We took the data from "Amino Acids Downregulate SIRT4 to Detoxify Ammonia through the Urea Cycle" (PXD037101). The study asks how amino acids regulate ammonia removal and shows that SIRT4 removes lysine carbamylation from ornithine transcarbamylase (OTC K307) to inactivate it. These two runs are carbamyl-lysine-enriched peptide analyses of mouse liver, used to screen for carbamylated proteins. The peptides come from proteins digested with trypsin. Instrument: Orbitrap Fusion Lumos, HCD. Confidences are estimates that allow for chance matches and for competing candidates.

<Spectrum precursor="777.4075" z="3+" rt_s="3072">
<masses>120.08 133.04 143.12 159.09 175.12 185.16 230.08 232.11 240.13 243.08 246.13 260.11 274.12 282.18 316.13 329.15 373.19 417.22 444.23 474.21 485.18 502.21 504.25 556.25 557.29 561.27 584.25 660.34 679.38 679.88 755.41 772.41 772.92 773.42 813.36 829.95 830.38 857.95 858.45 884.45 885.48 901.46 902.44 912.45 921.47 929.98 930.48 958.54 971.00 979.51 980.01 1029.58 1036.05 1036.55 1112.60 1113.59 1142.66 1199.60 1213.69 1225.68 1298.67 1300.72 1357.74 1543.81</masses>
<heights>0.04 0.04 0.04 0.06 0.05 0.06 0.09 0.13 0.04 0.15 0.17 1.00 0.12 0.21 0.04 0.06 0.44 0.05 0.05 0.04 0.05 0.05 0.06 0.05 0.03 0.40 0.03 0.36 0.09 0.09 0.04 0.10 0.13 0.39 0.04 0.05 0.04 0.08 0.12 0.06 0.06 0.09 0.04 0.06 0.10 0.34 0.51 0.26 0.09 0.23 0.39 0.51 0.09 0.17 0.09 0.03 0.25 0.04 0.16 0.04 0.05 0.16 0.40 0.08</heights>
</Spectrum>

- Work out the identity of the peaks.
  y1 at 175.12, y4 at 417.22, y5 at 504.25, y6 at 561.27, y7 at 660.34, y8 at 773.42, y9 at 958.54, y10 at 1029.58, y11 at 1142.66, y12 at 1213.69, y13 at 1300.72, y14 at 1357.74, y14 2+ at 679.38, y15 at 1543.81, y15 2+ at 772.41, y17 2+ at 857.95, y18 2+ at 901.46, y19 2+ at 929.98, y20 2+ at 979.51, y21 2+ at 1036.05, b2 at 260.11, b3 at 373.19, b17 2+ at 885.48, y8-H2O at 755.41, y19-NH3 2+ at 921.47, y20-NH3 2+ at 971.00, a2 at 232.11, internal C(+57.02)I-CO at 246.13, internal C(+57.02)I at 274.12, internal GSGN at 316.13, imm C(cam) at 133.04, imm W at 159.09, y14 2+ isotope at 679.88, y15 2+ isotope at 772.92, y17 2+ isotope at 858.45, y19 2+ isotope at 930.48, y20 2+ isotope at 980.01, y21 2+ isotope at 1036.55

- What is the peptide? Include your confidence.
  VC(+57.02)IVGSGNWGSAIAK(+57.02)IVGSNAGR, probability 0.90

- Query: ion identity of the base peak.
  Ion b2 is the peak at m/z 260.11: the first 2 residues (VC), charge 1+.